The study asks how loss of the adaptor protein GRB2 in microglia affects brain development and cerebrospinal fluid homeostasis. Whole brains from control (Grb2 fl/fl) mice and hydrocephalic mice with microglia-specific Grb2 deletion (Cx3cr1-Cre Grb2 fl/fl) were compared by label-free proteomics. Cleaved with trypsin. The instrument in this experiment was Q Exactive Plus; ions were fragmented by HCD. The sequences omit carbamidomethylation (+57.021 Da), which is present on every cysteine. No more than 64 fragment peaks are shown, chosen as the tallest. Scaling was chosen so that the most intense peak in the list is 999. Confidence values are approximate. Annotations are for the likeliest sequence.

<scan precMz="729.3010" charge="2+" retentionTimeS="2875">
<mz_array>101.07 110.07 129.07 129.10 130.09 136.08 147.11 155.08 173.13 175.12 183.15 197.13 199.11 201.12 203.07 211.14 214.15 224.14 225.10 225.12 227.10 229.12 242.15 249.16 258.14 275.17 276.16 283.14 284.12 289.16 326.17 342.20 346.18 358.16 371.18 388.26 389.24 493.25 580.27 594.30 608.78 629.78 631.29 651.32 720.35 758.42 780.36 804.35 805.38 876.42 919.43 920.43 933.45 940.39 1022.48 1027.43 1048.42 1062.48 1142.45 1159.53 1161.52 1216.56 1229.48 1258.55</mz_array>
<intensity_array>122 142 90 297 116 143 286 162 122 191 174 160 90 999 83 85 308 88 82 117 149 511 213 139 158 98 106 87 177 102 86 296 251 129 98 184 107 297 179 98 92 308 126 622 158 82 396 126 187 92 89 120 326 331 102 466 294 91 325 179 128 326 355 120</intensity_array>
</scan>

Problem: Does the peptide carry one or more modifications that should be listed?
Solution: Nope.

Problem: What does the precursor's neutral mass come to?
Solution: 1456.587 Da, obtained as 2 × (m/z − 1.00728).

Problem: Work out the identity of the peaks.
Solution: 175.12 = y1; 289.16 = y3; 346.18 = y4; 493.25 = y5; 594.30 = y6; 651.32 = y7; 780.36 = y8; 940.39 = y9; 1027.43 = y10; 1142.45 = y11; 1229.48 = y12; 229.12 = b2; 201.12 = a2

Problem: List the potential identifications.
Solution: DLSDSCEGTFGGGR
How sure: 99%
Probable co-eluting peptide: QLGPEGACQQLEK (2+, m/z 729.36): 147.11 = y1; 242.15 = b2; 276.16 = y2; 389.24 = y3; 805.38 = y6; 876.42 = y7; 933.45 = y8; 1062.48 = y9; 1159.53 = y10; 1216.56 = y11